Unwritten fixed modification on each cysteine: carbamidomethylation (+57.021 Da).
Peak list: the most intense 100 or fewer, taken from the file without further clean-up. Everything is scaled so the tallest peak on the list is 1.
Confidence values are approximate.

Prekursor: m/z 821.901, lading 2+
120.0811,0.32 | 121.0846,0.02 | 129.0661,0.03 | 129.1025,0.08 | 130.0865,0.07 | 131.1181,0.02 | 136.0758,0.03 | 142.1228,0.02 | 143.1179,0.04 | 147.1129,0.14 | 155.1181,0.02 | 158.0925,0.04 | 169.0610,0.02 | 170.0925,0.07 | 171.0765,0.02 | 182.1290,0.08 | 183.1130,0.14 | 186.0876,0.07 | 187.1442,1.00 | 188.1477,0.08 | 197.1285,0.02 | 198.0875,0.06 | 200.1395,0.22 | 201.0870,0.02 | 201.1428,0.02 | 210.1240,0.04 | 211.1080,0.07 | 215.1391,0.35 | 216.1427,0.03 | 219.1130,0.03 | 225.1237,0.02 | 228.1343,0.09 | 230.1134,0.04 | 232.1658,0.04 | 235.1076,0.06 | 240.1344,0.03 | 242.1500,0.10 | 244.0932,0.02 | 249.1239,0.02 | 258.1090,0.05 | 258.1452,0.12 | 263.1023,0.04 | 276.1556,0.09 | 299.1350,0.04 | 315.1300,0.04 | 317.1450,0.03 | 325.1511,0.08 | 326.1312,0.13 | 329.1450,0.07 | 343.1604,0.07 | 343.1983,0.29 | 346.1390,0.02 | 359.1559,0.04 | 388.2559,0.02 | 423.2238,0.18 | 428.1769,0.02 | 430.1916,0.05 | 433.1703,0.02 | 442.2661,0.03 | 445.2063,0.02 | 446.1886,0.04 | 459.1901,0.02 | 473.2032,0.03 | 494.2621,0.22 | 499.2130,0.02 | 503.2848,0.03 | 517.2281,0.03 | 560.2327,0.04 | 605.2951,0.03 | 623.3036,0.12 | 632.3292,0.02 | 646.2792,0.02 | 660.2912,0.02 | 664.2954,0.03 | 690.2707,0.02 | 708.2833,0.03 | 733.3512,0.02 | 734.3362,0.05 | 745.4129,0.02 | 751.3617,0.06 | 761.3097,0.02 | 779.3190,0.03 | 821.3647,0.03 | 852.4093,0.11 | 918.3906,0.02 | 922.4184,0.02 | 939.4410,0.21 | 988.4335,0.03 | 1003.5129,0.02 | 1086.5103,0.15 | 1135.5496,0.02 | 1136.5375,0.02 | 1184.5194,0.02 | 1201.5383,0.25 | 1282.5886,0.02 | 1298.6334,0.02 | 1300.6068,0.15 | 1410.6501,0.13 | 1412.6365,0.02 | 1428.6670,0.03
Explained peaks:
147.11  y1
276.16  y2
423.22  y3
494.26  y4
623.30  y5
751.36  y6
852.41  y7
939.44  y8
1086.51  y9
1201.54  y10
1300.61  y11
1428.67  y12
215.14  b2
343.20  b3
442.27  b4
129.10  y1-H2O
130.09  y1-NH3
258.15  y2-H2O
605.30  y5-H2O
733.35  y6-H2O
734.34  y6-NH3
922.42  y8-NH3
1184.52  y10-NH3
1282.59  y11-H2O
1410.65  y12-H2O
197.13  b2-H2O
187.14  a2
200.14  internal-QV-CO
201.09  internal-EA
219.11  internal-AF
228.13  internal-QV
230.11  internal-TQ
235.11  internal-FS
242.15  internal-LQ
258.11  internal-QE
263.10  internal-DF
299.14  internal-STQ-H2O
317.15  internal-STQ
329.15  internal-QEA
343.16  internal-QVD
359.16  internal-TQE
430.19  internal-TQEA
446.19  internal-STQE
120.08  imm(F)
121.08  imm(F) isotope
188.15  a2 isotope
201.14  internal-QV-CO isotope
216.14  b2 isotope
Interpretation: TLQVDFSTQEAFEK
Conf.: near certain, 99%
Next best: -
Molecular formula: C73H111N17O26; Monoisotopic mass: 1641.7886 Da; Matched intensity: 75%; Order not fixed by the main ion series: T1-L2

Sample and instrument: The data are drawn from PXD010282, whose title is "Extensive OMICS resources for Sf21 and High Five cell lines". The study's record names Spodoptera frugiperda and Trichoplusia ni. Recorded for this sample: strain: Sf21; material: cells; extract: tryptic peptides, high pH reversed-phase prefractionated; method: MaxQuant Andromeda peak list, HCD FTMS. Digestion protease: trypsin. Where isotope peaks gave a fragment's charge, it was converted to its singly charged m/z.